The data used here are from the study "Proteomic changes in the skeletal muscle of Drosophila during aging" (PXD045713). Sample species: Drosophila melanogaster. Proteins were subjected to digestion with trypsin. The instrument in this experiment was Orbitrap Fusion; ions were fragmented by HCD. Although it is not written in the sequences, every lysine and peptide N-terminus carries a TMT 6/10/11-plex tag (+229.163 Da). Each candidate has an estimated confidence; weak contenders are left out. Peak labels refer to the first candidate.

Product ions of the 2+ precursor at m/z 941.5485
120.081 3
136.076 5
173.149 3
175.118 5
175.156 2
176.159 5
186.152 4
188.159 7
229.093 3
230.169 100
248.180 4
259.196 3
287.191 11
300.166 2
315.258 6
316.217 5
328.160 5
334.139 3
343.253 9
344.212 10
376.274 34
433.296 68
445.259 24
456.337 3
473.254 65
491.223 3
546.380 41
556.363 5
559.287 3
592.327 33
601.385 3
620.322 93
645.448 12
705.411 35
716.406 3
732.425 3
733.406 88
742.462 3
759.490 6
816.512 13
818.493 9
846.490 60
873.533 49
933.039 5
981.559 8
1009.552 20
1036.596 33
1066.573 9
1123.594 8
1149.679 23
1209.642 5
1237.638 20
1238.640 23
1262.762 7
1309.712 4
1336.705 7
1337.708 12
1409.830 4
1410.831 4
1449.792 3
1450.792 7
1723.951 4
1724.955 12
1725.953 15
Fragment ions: 376.274 (y1), 433.296 (y2), 546.380 (y3), 645.448 (y4), 759.490 (y5), 816.512 (y6), 873.533 (y7), 1036.596 (y8), 1149.679 (y9), 1262.762 (y10), 1409.830 (y11), 287.191 (b1), 344.212 (b2), 473.254 (b3), 620.322 (b4), 733.406 (b5), 846.490 (b6), 1009.552 (b7), 1066.573 (b8), 1123.594 (b9), 1237.638 (b10), 1336.705 (b11), 1449.792 (b12), 742.462 (y5-NH3), 259.196 (a1), 316.217 (a2), 445.259 (a3), 592.327 (a4), 705.411 (a5), 818.493 (a6), 981.559 (a7), 1209.642 (a10), 229.093 (internal GGN), 328.160 (internal GGNV), 334.139 (internal GEF), 120.081 (Imm-F), 136.076 (Imm-Y), 230.169 (whole tag), 1238.640 (b10 M+1), 1337.708 (b11 M+1), 1410.831 (y11 M+1)
Peptide: GGEFILYGGNVLGK
Confidence in the match: 99%
Chemical formula: C82[13C]8H142N18[15N]2O23
Theoretical neutral mass: 1881.0766 Da
Precursor mass error: +3.1 ppm
Bonds covered: 13 of 13
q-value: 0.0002
Source protein: LD43819p (Dmel\CG1416, Q9V9Q4)
Location: 260-273
Organism: Drosophila melanogaster
Observed mass: 1881.082 Da
Stretches of unproven order: none